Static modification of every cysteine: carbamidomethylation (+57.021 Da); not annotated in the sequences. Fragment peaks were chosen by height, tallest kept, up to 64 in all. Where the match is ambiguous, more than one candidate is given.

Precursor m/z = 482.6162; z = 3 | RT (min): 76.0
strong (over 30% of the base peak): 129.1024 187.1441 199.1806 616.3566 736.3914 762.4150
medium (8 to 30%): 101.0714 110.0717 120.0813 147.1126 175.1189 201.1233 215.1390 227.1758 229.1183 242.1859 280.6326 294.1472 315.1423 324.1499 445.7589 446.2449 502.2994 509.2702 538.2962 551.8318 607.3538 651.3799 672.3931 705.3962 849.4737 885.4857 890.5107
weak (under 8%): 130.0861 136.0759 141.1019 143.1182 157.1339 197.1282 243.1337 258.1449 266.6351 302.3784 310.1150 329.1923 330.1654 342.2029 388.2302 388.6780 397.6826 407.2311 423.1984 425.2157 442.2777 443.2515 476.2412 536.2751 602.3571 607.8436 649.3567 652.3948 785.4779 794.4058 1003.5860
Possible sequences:
#1 TLEVLKGPVSFQK (prob. 99%)
PTMs: none | Monoisotopic mass: 1444.8290 Da | Mass error: -1.5 ppm | Organism: Homo sapiens | Precursor neutral mass: 1444.827 Da | Residues whose order the peaks leave open: T1-L2, P8-V9, S10-Q12
What each peak is: 101.0714 (imm. Q), 120.0813 (imm. F), 129.1024 (y1-H2O), 130.0861 (y1-NH3), 147.1126 (y1), 187.1441 (a2), 197.1282 (b2-H2O), 215.1390 (b2), 258.1449 (y2-NH3), 342.2029 (int(LEV)), 443.2515 (b4), 445.7589 (y8 2+), 502.2994 (y9 2+), 509.2702 (y4), 551.8318 (y10 2+), 607.3538 (y11-H2O 2+), 607.8436 (y11-NH3 2+), 616.3566 (y11 2+), 705.3962 (y6), 762.4150 (y7), 890.5107 (y8), 1003.5860 (y9)

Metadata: Species sampled: Homo sapiens. Sample details: material: cultured breast cancer cells. Peptides were generated by digestion with trypsin. Fragment ions were generated by HCD.